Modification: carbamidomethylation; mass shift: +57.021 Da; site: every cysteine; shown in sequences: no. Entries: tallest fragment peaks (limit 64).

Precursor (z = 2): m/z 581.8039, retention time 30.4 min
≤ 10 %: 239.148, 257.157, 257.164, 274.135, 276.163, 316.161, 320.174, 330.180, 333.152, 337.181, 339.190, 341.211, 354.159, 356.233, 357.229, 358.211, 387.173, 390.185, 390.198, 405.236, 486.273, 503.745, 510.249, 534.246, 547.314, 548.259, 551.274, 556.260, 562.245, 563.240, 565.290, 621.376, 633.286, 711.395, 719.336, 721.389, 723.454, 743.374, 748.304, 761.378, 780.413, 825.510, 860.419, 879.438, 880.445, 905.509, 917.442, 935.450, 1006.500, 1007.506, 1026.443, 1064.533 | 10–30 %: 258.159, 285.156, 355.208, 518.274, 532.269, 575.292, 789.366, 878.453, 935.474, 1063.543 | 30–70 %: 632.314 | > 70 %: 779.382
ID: VGAGVFGGYHAK - 0.99
PTMs: none
Calculated monoisotopic mass: 1161.5931 Da
Precursor error: +0.1 ppm
Share of listed intensity explained: 49%
Backbone bonds with an ion: 9 of 11
Protein: MviM-like NAD-dependent oxidoreductase (CCNA_02094, A0A0H3CB32)
Taxon: Caulobacter vibrioides
Neutral mass: 1161.593 Da
Termini: one end was not made by the enzyme
Identified fragments: 285.156 = b4, 355.208 = y3, 390.198 = y7^2, 518.274 = y4, 532.269 = y11^2, 575.292 = y5, 632.314 = y6, 779.382 = y7, 878.453 = y8, 935.474 = y9, 1006.500 = y10, 1063.543 = y11

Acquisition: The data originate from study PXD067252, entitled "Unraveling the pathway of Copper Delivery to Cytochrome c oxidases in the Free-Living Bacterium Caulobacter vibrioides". organism=Caulobacter vibrioides NA1000. Cleaved with trypsin. Mass spectrometer used: timsTOF Pro.